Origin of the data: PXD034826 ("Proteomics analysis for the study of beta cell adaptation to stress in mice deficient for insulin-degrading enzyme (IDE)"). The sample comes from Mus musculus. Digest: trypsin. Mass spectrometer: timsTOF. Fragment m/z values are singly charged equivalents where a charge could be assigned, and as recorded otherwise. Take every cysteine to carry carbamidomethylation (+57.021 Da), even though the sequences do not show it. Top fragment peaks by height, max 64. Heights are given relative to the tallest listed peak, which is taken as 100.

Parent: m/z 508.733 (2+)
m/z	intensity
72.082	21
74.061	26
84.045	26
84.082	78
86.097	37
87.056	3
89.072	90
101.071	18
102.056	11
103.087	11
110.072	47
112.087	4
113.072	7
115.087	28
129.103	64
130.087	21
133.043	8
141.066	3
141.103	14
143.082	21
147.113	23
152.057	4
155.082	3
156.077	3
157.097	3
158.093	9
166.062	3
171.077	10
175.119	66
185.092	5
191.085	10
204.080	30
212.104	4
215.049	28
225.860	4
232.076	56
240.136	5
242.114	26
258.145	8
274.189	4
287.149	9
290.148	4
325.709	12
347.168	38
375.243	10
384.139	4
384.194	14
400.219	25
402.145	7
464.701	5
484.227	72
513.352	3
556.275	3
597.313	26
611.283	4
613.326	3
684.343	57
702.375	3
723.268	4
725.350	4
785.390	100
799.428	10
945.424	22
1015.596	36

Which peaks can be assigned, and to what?
imm(T)	74.061
imm(L/I)	86.097
imm(H)	110.072
imm(R-17)	112.087
imm(C(cam))	133.043
y1-17	158.093
y1	175.119
a2	204.080
b2	232.076
y2	290.148
y3	347.168
y7-18(2+)	384.194
b4-18	402.145
y8-17(2+)	464.701
y4	484.227
y5	597.313
y6	684.343
y7	785.390
y8	945.424

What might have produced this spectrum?
1) ACTSIHGDR: very high

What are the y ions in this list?
y1, y2, y3, y4, y5, y6, y7 and y8.

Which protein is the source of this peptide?
Putative ATP-dependent RNA helicase Pl10 (D1Pas1, P16381), residues 466 to 474; the same sequence is also encoded elsewhere (other genes: 2).

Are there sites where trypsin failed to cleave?
No.

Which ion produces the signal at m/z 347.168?
m/z 347.168, ion y3, the last 3 residues (GDR), charge 1+.